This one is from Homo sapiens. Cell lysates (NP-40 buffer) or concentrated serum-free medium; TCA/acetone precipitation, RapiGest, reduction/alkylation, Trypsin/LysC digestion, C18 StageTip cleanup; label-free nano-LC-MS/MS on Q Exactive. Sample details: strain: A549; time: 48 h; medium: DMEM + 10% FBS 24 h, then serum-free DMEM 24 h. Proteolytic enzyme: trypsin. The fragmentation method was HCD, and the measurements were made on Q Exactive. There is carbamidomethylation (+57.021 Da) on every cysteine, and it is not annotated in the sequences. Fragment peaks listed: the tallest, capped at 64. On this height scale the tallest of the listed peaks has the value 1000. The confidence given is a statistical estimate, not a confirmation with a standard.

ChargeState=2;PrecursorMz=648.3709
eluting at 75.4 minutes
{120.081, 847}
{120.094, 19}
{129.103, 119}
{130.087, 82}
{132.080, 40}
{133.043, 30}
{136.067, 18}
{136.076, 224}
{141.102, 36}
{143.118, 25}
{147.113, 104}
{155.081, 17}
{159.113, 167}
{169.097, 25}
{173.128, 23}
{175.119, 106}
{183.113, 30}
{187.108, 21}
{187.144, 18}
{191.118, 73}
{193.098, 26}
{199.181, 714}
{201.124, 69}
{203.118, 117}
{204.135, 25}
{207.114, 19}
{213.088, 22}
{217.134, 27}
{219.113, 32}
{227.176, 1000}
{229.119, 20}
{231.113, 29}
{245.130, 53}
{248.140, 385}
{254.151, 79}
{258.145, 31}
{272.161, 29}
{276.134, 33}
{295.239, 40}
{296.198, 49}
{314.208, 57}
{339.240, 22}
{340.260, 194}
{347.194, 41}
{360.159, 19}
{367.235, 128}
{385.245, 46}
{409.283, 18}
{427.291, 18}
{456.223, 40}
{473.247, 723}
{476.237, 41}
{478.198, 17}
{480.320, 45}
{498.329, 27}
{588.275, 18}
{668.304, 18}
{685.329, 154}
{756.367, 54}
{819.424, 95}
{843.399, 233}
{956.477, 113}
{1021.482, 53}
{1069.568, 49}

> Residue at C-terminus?
Residue: arginine (R).

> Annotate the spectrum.
b2: 227.176
y4: 473.247
a2: 199.181
y8: 843.399
b3: 340.260
y6: 685.329
y9: 956.477
y1: 175.119
internal ISA-H2O: 254.151
internal IS: 201.124
internal IIS: 314.208
y7: 756.367
internal IIS-H2O: 296.198
y10: 1069.568
internal IISA: 385.245
y4-NH3: 456.223
internal AP-CO: 141.102
internal IS-H2O: 183.113
internal ISA: 272.161
internal AP: 169.097
internal IS-CO: 173.128
internal PD: 213.088
y6-NH3: 668.304
internal LIIS: 427.291
y5: 588.275

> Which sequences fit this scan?
LLIISAPDPSNR 99%

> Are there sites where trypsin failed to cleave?
No site was missed.

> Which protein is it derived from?
Sushi repeat-containing protein SRPX2 (SRPX2, O60687), residues 344 to 355.

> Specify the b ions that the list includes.
b2 and b3.

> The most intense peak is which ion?
At m/z 227.176 the ion is b2, which denotes the first 2 residues (LL), charge 1+.